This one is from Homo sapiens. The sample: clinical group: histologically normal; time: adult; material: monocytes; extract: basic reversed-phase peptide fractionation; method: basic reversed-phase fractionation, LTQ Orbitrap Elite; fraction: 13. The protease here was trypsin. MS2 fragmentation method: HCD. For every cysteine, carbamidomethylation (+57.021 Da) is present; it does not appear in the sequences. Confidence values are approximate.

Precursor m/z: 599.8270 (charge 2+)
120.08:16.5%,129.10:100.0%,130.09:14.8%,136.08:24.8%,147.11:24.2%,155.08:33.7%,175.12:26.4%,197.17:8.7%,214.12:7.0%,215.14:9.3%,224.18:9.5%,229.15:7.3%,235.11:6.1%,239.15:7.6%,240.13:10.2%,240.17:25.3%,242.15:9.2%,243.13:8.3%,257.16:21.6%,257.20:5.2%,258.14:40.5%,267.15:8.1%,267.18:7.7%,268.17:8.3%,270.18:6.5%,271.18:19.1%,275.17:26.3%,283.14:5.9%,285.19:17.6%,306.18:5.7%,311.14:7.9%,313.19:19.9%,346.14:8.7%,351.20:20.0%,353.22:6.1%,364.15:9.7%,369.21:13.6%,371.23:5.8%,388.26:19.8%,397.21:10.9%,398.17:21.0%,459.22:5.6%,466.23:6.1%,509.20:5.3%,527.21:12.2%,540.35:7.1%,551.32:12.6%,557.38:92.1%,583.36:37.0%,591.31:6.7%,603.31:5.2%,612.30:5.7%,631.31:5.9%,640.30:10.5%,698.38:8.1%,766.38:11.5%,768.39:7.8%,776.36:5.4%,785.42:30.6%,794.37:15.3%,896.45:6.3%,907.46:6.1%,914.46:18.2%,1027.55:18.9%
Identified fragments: [(147.11, "y1"), (275.17, "y2"), (388.26, "y3"), (551.32, "y4"), (698.38, "y5"), (785.42, "y6"), (914.46, "y7"), (1027.55, "y8"), (285.19, "b2"), (129.10, "y1-H2O"), (130.09, "y1-NH3"), (257.16, "y2-H2O"), (258.14, "y2-NH3"), (371.23, "y3-NH3"), (768.39, "y6-NH3"), (896.45, "y7-H2O"), (267.18, "b2-H2O"), (268.17, "b2-NH3"), (397.21, "b3-NH3"), (631.31, "b5-NH3"), (794.37, "b6-NH3"), (907.46, "b7-NH3"), (257.20, "a2"), (591.31, "parent-NH3^2"), (346.14, "int. ESF-H2O"), (364.15, "int. ESF"), (398.17, "int. SFY"), (527.21, "int. ESFY"), (120.08, "F immonium"), (136.08, "Y immonium")]
Candidate: (carb)-KLESFYIQK
Confidence in the match: 99%
Alternatives: none close
PTMs: carbamylation on the N-terminus | Chemical formula: C56H87N13O16 | Theoretical neutral mass: 1197.6394 Da | Bond coverage: 8 of 8 | From protein: Beta-hexosaminidase subunit beta (HEXB, P07686) | Residues: 382-390 | Order not shown by the fragments: none